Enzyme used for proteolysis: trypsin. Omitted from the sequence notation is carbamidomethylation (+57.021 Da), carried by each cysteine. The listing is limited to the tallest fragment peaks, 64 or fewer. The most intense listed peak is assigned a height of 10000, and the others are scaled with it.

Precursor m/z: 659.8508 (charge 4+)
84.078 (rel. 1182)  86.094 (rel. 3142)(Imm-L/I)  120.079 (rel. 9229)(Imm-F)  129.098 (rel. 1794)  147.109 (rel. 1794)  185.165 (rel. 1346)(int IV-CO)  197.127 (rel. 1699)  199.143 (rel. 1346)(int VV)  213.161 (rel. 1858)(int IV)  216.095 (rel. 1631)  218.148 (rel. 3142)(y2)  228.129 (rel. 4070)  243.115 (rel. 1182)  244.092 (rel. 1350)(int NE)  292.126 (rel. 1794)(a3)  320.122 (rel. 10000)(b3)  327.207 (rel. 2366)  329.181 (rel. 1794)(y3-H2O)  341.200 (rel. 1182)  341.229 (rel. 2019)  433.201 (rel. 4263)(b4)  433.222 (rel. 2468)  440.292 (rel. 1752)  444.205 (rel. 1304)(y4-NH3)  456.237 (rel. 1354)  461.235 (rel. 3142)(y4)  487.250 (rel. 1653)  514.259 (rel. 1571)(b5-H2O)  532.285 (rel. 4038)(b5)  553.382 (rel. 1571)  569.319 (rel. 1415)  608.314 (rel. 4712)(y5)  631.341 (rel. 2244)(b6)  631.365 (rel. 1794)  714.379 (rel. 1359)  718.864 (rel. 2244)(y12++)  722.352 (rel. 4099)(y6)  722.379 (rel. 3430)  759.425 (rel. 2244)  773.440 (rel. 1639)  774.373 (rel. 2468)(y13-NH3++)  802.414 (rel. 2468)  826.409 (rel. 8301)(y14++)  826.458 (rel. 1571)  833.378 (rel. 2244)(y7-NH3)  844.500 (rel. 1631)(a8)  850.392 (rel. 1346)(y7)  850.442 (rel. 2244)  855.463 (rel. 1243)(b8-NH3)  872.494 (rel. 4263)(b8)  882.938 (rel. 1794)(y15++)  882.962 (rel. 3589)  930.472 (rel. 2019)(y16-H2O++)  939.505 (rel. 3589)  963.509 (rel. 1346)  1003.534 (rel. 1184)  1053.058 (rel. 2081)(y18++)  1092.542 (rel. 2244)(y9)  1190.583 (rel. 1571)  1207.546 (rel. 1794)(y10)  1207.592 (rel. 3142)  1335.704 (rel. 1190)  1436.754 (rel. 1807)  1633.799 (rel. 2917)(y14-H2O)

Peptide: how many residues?
23 amino acid residues.

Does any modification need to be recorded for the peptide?
No, none.

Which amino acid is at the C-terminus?
Lysine, K.

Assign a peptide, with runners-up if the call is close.
DGFIVVQLISQTKDELQNFNEAK (prob. 99%)